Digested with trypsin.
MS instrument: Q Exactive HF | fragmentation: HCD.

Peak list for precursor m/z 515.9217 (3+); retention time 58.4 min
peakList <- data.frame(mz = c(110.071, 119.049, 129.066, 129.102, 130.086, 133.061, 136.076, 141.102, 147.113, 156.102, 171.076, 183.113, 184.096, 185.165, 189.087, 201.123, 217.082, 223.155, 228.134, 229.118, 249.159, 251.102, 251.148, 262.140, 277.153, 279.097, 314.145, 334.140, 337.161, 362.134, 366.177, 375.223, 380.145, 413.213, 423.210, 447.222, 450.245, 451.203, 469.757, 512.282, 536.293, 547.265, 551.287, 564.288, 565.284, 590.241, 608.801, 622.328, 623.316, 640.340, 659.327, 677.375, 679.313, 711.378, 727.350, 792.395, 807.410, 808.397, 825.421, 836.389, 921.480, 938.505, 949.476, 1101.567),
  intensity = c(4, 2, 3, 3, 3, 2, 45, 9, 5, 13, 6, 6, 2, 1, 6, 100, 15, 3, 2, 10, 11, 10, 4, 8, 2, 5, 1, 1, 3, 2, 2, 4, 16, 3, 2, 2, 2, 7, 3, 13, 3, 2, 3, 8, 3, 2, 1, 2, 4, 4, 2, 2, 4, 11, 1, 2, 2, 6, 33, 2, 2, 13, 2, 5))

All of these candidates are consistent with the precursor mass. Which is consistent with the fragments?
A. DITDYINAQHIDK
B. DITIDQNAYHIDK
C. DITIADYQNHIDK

It is A, DITDYINAQHIDK. b and y ions with a match: 15 for A, 7 for B and 7 for C.

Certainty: 99%
Explained peaks: 110.071 (H immonium); 129.102 (y1-H2O); 130.086 (y1-NH3); 136.076 (Y immonium); 147.113 (y1); 189.087 (TD-CO internal); 201.123 (a2); 217.082 (TD internal); 223.155 (HI-CO internal); 228.134 (IN internal); 229.118 (b2); 249.159 (YI-CO internal); 251.102 (DY-CO internal); 251.148 (HI internal); 262.140 (y2); 277.153 (YI internal); 279.097 (DY internal); 314.145 (NAQ internal); 337.161 (AQH internal); 362.134 (TDY-H2O internal); 366.177 (HID internal); 375.223 (y3); 380.145 (TDY internal); 413.213 (y7^2); 450.245 (AQHI internal); 451.203 (NAQH internal); 469.757 (y8^2); 512.282 (y4); 551.287 (y9^2); 590.241 (b5-H2O); 608.801 (y10^2); 622.328 (y5-H2O); 623.316 (y5-NH3); 640.340 (y5); 659.327 (y11^2); 711.378 (y6); 807.410 (y7-H2O); 808.397 (y7-NH3); 825.421 (y7); 921.480 (y8-NH3); 938.505 (y8); 1101.567 (y9)